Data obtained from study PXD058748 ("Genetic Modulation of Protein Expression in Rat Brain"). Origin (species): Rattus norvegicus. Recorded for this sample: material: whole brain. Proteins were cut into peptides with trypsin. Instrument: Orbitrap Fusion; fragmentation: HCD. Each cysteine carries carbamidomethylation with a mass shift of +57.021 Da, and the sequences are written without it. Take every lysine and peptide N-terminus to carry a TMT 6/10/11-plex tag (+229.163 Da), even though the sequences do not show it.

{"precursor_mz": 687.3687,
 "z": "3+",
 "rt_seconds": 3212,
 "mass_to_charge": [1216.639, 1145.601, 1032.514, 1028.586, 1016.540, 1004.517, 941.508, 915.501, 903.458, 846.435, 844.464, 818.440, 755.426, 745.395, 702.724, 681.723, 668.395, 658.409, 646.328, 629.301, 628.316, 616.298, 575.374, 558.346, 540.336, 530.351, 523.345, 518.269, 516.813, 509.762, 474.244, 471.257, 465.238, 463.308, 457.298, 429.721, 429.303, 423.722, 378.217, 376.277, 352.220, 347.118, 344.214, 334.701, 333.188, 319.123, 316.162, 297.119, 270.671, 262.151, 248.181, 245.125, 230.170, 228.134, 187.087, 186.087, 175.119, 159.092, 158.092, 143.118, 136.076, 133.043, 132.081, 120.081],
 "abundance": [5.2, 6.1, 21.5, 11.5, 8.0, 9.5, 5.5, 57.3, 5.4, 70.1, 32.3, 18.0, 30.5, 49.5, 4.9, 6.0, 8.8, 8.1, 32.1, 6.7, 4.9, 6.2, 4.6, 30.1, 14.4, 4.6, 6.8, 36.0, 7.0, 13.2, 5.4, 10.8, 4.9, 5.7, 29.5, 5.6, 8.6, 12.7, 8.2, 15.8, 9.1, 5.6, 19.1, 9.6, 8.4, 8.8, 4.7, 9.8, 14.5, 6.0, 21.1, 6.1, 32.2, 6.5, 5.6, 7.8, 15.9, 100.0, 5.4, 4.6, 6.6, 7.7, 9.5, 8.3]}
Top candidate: NITQCWLAVVQGQASR, 99%
Modified residues: only the fixed ones
Elemental formula: C86[13C]4H147N26[15N]O26S
Calculated mass: 2059.0836 Da
Mass error: +0.3 ppm
Interpreted peaks:
immonium C(cam): 133.04
y1-NH3: 158.09
immonium W: 159.09
y1: 175.12
int. QG: 186.09
int. VQ: 228.13
tag ion: 230.17
y2-NH3: 245.13
y2: 262.15
y3-NH3: 316.16
int. CW-CO: 319.12
y3: 333.19
b1: 344.21
int. CW: 347.12
a2: 429.30
b2: 457.30
y5: 518.27
a3: 530.35
b3-H2O: 540.34
b3: 558.35
y6-H2O: 628.32
y6-NH3: 629.30
y6: 646.33
b4-H2O: 668.40
y7: 745.40
a5: 818.44
y8: 844.46
b5: 846.44
y9: 915.50
a6: 1004.52
y10: 1028.59
b6: 1032.51
b7: 1145.60
b8: 1216.64